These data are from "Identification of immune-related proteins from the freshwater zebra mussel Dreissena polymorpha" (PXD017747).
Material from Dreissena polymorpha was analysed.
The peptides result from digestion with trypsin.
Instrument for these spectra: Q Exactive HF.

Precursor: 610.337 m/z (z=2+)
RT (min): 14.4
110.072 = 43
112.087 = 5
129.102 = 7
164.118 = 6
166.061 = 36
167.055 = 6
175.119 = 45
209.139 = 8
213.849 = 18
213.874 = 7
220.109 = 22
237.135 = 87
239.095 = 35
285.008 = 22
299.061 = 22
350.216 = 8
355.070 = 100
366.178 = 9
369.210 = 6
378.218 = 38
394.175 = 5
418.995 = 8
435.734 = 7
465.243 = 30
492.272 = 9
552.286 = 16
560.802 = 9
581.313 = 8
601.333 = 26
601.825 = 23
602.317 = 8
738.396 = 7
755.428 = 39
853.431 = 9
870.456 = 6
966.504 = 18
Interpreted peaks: [(175.119, "y1"), (755.428, "y6"), (378.218, "y6²⁺"), (870.456, "y7"), (435.734, "y7²⁺"), (492.272, "y8²⁺"), (560.802, "y9²⁺"), (237.135, "b2"), (350.216, "b3"), (465.243, "b4"), (738.396, "y6-NH3"), (369.210, "y6-H2O²⁺"), (853.431, "y7-NH3"), (966.504, "y8-NH3"), (552.286, "y9-NH3²⁺"), (209.139, "a2"), (601.333, "precursor-H2O²⁺"), (601.825, "precursor-NH3²⁺"), (366.178, "HID internal"), (110.072, "Imm-H"), (112.087, "Imm-R-NH3")]
Peptide: VHIDHSLSRR
Est. probability: 0.99
Chemical formula: C51H86N20O15; Calculated monoisotopic mass: 1218.6582 Da; Taxon: Dreissena polymorpha; Measured neutral mass: 1218.659 Da